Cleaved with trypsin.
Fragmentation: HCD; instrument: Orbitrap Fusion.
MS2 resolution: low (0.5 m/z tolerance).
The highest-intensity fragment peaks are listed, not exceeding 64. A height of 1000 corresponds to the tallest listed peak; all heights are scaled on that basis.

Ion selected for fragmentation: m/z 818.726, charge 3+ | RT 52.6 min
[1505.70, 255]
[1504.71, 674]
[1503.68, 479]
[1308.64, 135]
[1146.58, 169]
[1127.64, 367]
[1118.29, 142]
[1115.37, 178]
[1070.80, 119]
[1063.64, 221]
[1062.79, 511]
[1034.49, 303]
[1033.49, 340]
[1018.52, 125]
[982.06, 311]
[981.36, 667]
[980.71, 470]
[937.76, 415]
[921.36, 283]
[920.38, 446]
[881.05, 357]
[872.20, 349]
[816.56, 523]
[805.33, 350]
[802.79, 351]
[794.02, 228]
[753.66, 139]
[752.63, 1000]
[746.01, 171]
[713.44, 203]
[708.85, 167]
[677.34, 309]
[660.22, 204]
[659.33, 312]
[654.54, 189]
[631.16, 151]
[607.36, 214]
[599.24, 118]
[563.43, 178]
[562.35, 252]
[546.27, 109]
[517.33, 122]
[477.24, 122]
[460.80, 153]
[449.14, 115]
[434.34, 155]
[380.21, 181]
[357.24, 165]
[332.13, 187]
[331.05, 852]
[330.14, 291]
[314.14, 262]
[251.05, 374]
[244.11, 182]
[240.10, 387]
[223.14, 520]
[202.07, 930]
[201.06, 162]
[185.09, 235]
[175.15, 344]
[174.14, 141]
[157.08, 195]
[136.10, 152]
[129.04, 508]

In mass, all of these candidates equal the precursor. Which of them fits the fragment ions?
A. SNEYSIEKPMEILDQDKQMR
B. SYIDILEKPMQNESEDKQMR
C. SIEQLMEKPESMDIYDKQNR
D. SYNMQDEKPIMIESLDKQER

Candidate A: SNEYSIEKPMEILDQDKQMR. Ion matches (b and y): 21 for A, 6 for B, 8 for C and 3 for D.

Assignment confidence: 0.99
Matched peaks: y12++ = 752.63, b2+ = 202.07, b3+ = 331.05, y16++ = 981.36, y13++ = 816.56, y17++ = 1062.79, y12+ = 1503.68, y7+ = 920.38, y15++ = 937.76, y14++ = 881.05, y6+ = 805.33, y1+ = 175.15, y8+ = 1033.49, y5-H2O+ = 659.33, y5+ = 677.34, y7+ isotope = 921.36, b3-NH3+ = 314.14, y4+ = 562.35, b2-NH3+ = 185.09, y1-H2O+ = 157.08, y16+++ or b11++ = 654.54, y9+ = 1146.58, y17+++ = 708.85, y3+ = 434.34, y7++ = 460.80, imm. Y = 136.10, a2+ = 174.14, b11+ = 1308.64, y8++ = 517.33